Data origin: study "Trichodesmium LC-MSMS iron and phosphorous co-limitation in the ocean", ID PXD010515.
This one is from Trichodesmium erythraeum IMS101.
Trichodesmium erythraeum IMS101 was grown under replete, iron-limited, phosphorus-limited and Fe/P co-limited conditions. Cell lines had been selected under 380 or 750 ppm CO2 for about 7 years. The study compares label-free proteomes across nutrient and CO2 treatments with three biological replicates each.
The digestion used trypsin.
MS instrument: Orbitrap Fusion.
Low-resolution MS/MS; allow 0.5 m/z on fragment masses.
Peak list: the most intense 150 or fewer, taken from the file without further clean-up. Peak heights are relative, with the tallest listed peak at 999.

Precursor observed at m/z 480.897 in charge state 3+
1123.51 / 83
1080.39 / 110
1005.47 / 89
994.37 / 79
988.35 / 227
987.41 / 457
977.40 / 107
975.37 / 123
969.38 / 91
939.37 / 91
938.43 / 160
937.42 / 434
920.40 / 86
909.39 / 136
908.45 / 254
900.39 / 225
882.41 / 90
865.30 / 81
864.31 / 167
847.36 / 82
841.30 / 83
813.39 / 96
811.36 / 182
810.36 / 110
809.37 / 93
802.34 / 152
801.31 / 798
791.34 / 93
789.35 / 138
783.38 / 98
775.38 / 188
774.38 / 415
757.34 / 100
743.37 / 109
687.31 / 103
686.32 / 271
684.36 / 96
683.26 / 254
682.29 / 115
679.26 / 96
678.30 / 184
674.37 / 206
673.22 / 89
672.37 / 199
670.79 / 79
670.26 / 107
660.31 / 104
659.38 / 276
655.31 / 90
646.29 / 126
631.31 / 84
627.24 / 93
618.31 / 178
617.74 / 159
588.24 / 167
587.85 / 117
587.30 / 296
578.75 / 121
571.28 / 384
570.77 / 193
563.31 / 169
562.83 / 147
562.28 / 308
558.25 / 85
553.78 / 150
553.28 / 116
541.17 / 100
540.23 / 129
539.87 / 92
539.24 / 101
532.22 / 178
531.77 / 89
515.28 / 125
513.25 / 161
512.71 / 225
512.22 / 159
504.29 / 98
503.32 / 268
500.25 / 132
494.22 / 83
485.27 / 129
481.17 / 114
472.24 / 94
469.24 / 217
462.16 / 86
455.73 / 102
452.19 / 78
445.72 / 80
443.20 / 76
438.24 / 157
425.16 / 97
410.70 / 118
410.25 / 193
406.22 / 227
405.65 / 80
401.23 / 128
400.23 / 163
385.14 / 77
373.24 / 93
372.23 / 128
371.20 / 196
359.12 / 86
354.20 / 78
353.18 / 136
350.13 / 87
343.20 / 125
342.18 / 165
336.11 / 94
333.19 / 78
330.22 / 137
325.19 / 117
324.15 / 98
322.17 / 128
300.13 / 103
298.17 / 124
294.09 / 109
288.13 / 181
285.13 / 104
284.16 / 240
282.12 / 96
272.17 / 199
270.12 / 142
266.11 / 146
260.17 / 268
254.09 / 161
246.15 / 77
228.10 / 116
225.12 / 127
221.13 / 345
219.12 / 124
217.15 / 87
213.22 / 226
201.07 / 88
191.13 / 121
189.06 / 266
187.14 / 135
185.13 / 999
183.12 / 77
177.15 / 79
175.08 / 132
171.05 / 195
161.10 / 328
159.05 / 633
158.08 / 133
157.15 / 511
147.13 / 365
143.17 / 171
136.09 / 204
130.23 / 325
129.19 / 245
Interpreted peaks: 147.13 [y1+], 260.17 [y2+], 659.38 [y6+], 330.22 [y6++], 774.38 [y7+], 937.42 [y8+], 469.24 [y8++], 1123.51 [y9+], 562.28 [y9++], 670.26 [y11++], 189.06 [b2+], 371.20 [y3-H2O+], 171.05 [b2-H2O+], 300.13 [b3-H2O+], 161.10 [a2+], 136.09 [Imm-Y], 159.05 [Imm-W], 660.31 [y6+ M+1], 775.38 [y7+ M+1], 938.43 [y8+ M+1]
Hits: {"TSEWYDGRGEIK": "99%"}
Calculated mass: 1439.6681 Da
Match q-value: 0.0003
Taxon: Trichodesmium erythraeum
Observed mass: 1439.669 Da
Order not fixed by the main ion series: G7-E10